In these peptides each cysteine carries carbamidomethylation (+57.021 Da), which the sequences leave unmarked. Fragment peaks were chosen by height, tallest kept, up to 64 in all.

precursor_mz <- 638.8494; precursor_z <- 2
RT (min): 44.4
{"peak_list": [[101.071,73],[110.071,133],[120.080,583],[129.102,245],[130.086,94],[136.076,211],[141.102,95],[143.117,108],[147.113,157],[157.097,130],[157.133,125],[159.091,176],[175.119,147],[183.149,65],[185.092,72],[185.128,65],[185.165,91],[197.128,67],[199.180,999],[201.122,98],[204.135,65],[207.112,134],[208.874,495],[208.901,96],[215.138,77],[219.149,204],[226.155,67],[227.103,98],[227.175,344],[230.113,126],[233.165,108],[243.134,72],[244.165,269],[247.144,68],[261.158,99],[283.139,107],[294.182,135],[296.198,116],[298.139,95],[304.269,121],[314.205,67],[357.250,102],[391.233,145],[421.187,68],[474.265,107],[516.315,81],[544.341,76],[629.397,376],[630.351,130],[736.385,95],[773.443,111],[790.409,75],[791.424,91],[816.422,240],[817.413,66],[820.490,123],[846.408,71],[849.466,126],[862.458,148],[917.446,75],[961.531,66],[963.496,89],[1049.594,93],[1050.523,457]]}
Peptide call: IISFWSADLPK (99%)
Mods: none
Monoisotopic mass: 1275.6863 Da
Matched intensity: 43%
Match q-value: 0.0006
Order not fixed by the main ion series: S6-D8
Explained peaks: y_1 at 147.113; y_2 at 244.165; y_3 at 357.250; y_6 at 630.351; y_7 at 816.422; y_8 at 963.496; y_9 at 1050.523; b_2 at 227.175; b_3 at 314.205; y_1-H2O at 129.102; y_1-NH3 at 130.086; y_2-H2O at 226.155; b_3-H2O at 296.198; a_2 at 199.180; int SFW at 421.187; immonium F at 120.080; immonium W at 159.091

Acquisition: The sample material stems from Toxoplasma gondii GT1. Sample details: material: tachyzoites. Proteolysis was carried out with trypsin. Run on Q Exactive.